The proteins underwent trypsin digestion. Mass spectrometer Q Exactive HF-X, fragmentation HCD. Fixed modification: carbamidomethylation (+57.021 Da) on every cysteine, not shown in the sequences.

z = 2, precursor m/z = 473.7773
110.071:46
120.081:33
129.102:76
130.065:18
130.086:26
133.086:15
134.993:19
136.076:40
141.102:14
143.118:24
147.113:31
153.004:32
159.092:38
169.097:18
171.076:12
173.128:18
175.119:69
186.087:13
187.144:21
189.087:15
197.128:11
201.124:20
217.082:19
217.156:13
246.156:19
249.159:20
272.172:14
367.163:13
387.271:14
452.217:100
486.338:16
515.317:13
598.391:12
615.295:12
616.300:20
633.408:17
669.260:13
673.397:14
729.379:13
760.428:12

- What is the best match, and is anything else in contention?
  ANQFVVIR
P(correct): 0.98
Next best: nothing close

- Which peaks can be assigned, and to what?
  175.119 -> y1, 120.081 -> F immonium, 633.408 -> y5, 486.338 -> y4, 387.271 -> y3, 186.087 -> b2